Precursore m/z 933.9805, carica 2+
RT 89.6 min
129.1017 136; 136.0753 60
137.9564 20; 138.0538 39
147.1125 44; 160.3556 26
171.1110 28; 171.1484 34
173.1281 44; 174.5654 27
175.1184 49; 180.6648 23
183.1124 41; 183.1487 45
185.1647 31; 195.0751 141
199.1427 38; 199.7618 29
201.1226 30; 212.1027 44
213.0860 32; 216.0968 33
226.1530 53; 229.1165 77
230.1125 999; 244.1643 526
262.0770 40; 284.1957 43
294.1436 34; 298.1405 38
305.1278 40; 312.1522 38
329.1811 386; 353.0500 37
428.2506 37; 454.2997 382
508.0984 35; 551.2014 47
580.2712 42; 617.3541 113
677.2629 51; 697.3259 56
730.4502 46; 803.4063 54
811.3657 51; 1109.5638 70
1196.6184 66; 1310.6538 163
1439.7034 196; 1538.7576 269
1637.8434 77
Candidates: {"TQVVENSTYDLYPIPK": "confident"}
PTMs: none | Molecular formula: C85H131N19O28 | Monoisotopic mass: 1865.9411 Da | Precursor mass error: +2.9 ppm | Explained intensity: 76% | Bond coverage: 10 of 15 | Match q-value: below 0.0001 | Neutral mass: 1865.946 Da
Interpreted peaks:
y(1)	147.11
y(2)	244.16
y(4)	454.30
y(5)	617.35
y(6)	730.45
y(10)	1196.62
y(11)	1310.65
y(12)	1439.70
y(13)	1538.76
y(14)	1637.84
b(2)	230.11
b(3)	329.18
b(4)	428.25
y(1)-H2O	129.10
y(2)-H2O	226.15
b(2)-H2O	212.10
b(2)-NH3	213.09
b(3)-NH3	312.15
internal VV-CO	171.15
internal VV	199.14
internal VE-CO	201.12
internal VE	229.12
imm Y	136.08

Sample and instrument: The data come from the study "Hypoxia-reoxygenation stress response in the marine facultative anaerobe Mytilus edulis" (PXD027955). The sample was prepared from Mytilus edulis. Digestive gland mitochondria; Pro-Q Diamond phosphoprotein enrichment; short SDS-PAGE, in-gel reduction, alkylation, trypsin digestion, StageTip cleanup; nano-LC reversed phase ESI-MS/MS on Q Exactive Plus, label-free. Recorded for this sample: material: digestive gland mitochondria; extract: phosphoprotein enrichment; treatment: normoxic control. Digestion: trypsin.